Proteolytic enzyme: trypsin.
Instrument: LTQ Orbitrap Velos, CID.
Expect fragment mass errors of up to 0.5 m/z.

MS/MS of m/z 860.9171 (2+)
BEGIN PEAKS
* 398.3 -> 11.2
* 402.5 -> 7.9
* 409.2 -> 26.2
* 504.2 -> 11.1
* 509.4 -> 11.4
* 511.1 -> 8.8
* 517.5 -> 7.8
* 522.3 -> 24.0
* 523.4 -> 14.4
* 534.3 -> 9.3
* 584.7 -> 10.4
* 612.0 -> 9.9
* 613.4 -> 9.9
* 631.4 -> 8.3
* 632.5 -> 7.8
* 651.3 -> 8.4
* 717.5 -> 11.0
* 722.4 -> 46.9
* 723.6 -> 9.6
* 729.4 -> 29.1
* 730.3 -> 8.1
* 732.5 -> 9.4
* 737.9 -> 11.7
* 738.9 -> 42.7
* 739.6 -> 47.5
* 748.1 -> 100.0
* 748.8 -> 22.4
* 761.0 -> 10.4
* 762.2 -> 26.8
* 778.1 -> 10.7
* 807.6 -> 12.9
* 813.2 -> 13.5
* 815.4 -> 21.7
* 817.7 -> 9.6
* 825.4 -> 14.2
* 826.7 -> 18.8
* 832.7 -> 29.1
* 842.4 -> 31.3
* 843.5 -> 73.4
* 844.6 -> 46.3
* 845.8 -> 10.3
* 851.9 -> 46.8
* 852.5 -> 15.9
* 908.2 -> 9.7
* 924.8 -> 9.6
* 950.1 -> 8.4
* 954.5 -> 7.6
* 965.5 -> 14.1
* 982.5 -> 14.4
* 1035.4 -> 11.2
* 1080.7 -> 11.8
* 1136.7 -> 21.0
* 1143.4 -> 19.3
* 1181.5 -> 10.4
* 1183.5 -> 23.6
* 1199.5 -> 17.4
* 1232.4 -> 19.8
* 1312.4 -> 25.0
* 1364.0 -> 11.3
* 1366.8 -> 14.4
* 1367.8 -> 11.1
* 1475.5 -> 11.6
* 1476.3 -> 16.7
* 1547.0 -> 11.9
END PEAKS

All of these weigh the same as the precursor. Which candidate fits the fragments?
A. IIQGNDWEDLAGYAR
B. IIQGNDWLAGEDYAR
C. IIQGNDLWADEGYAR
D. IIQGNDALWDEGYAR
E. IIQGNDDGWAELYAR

E.

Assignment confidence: 0.99
Peaks accounted for:
ion	m/z
y3	409.2
y4-18	504.2
y4	522.3
a6	613.4
y5	651.3
y6	722.4
y13-18^2	738.9
y13^2	748.1
precursor-18^2	851.9
y8	965.5
b9-17	982.5
y9	1080.7
b11-18	1181.5
b11	1199.5